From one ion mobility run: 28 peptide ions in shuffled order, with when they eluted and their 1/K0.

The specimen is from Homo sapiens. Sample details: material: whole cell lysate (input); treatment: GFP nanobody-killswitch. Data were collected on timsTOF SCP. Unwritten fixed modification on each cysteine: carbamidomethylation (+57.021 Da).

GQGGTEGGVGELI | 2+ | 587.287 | 37.6 min | 0.864
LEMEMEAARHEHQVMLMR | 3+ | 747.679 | 30.5 min | 0.981
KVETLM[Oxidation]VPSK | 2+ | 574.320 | 19.4 min | 0.889
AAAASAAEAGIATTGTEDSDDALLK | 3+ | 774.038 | 35.1 min | 1.026
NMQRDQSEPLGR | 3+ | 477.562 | 13.5 min | 0.768
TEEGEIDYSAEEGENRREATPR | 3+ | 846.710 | 18.3 min | 1.052
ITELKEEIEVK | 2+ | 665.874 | 26.1 min | 1.016
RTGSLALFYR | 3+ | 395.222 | 37.5 min | 0.723
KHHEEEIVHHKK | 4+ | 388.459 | 10.0 min | 0.705
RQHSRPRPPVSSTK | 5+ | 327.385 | 10.5 min | 0.659
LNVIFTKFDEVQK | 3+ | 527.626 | 40.0 min | 0.779
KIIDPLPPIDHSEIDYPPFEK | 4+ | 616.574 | 45.0 min | 0.913
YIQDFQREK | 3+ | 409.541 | 16.6 min | 0.710
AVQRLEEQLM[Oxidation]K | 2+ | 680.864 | 25.9 min | 1.019
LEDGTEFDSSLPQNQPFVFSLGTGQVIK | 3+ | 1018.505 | 55.8 min | 1.081
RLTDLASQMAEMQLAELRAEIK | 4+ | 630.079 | 55.4 min | 0.887
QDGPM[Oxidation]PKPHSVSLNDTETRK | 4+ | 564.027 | 19.0 min | 0.857
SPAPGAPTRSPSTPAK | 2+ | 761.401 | 13.1 min | 1.015
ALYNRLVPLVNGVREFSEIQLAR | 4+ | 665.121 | 50.8 min | 0.895
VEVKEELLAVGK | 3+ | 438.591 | 30.7 min | 0.760
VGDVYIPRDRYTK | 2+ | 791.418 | 21.4 min | 1.071
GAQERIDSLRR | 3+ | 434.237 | 14.6 min | 0.722
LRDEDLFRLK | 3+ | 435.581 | 30.9 min | 0.726
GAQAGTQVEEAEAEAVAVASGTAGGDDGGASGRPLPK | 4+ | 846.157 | 43.6 min | 1.097
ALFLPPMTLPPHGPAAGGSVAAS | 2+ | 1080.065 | 52.2 min | 1.255
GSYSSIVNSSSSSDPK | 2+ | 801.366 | 20.0 min | 1.050
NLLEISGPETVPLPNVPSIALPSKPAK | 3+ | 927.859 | 54.9 min | 1.047
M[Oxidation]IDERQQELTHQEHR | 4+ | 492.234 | 13.6 min | 0.743